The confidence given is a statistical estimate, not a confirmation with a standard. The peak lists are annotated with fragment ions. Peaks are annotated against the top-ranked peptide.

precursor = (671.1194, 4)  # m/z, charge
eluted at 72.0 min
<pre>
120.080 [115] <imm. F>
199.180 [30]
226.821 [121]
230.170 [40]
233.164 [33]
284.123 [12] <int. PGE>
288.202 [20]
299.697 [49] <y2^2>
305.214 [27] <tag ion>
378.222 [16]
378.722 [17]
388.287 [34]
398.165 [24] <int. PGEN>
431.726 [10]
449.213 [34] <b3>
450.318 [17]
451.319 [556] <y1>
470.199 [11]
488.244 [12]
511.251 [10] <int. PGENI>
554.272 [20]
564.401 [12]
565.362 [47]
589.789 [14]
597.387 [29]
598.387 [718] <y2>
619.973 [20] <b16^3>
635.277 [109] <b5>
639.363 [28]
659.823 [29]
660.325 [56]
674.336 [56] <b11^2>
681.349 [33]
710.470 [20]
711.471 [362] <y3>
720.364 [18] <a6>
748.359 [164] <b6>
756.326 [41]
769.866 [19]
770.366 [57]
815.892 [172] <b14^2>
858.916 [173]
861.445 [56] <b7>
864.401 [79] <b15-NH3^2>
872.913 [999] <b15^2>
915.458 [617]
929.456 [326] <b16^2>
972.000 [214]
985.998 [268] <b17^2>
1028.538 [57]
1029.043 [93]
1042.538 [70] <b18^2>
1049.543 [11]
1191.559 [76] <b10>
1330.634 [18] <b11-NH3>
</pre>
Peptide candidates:
1. RYEGEIIQSDRPGENILLFK[+304.2071] (confidence 0.99)
Mods: a TMTpro tag on K20 | Elemental formula: C114[13C]7H194N30[15N]2O36 | Calculated mass: 2680.4509 Da | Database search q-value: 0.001 | Neutral mass: 2680.448 Da | Residues the ladder does not order: R1-E3, G4-E5, Q8-D10, P12-E14

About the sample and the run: Protease used: trypsin. Measured on Orbitrap Fusion Lumos.